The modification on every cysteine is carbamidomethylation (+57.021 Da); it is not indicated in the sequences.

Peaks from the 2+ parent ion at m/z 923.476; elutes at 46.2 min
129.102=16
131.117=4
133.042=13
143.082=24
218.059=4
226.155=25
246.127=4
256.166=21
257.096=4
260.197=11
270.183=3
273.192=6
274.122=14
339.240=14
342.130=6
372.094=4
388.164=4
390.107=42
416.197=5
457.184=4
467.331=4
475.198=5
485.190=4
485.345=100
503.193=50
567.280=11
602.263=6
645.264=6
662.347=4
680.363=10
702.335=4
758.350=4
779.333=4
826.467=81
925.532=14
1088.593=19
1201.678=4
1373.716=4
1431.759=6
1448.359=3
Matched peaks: 260.197 [y2] | 485.345 [y4] | 826.467 [y7] | 925.532 [y8] | 1088.593 [y9] | 1201.678 [y10] | 143.082 [b1] | 256.166 [b2] | 416.197 [b3] | 645.264 [b6] | 758.350 [b7] | 129.102 [y1-H2O] | 467.331 [y4-H2O] | 218.059 [internal CG] | 226.155 [internal PK] | 246.127 [internal LC-CO] | 274.122 [internal LC] | 339.240 [internal PKL] | 342.130 [internal PED] | 388.164 [internal LCGG] | 390.107 [internal CGGD] | 567.280 [internal PEDPK] | 680.363 [internal PEDPKL] | 133.042 [imm. C(cam)]
Candidates:
#1 [+43.0058]-VLCGGDIYVPEDPKLK, confident, 99%
Mods: carbamylation on the N-terminus
Molecular formula: C82H132N20O26S
Calculated monoisotopic mass: 1844.9342 Da
Backbone bonds with an ion: 9 of 15
Protein match: 4-trimethylaminobutyraldehyde dehydrogenase (ALDH9A1, P49189)
Location: 353-368
Taxon: Homo sapiens
Neutral mass: 1844.937 Da

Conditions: Origin (species): Homo sapiens. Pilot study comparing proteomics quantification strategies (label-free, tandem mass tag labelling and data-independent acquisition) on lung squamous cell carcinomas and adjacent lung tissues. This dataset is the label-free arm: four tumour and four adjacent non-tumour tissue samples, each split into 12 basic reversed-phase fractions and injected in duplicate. The sample: material: lung tissue; clinical group: adjacent non-tumor lung; method: label-free LC-MS/MS, Q Exactive, basic reversed-phase fractionation; fraction: bRPLC fraction 04. Proteins were digested with trypsin. Fragmented using HCD.